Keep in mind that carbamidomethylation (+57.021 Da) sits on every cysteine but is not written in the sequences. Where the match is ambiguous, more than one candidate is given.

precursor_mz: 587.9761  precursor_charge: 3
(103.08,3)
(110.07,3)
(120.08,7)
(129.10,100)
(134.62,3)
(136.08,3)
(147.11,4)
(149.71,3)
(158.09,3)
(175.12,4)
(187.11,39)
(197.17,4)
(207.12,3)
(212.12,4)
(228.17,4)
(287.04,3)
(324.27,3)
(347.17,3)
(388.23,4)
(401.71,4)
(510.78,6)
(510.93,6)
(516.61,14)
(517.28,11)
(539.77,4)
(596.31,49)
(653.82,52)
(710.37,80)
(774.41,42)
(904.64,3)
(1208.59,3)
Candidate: DVKIDLFEREEVGGR [near certain, 99%]
Modifications: none | Calculated mass: 1760.9057 Da | Error: +0.4 ppm | Matched intensity: 67% | Cleavages seen: 9 of 14 | Protein: Prenylcysteine oxidase 1 (PCYOX1, Q9UHG3) | Position in protein: 60-74 | Taxon: Homo sapiens | Precursor neutral mass: 1760.906 Da | Residues whose order the peaks leave open: D1-V2, F7-E8, R9-E10, V12-G14
Annotated peaks:
120.08,F immonium
158.09,y1-NH3
175.12,y1
187.11,a2
228.17,int. VK
388.23,y4
401.71,y7++
516.61,y13+++
517.28,y5
539.77,y9++
596.31,y10++
653.82,y11++
710.37,y12++
774.41,y13++

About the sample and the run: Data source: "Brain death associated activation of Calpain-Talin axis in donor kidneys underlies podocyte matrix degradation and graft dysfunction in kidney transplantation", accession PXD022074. Sample source (organism): Homo sapiens. The study asks whether proteolytic degradation of podocyte cytoskeletal proteins in kidneys donated after brain death relates to post-transplant graft dysfunction. Pooled donor kidney biopsies from suboptimal and good outcome groups were separated by SDS-PAGE, and gel lanes were cut into slices for protein topography and migration analysis (PROTOMAP). Each pool was run in two aliquot lanes. Experimental condition: run type: fraction series; material: kidney cortex biopsy, pooled; fraction: gel slice 13. Proteins were digested with trypsin. Spectra were acquired on Q Exactive HF.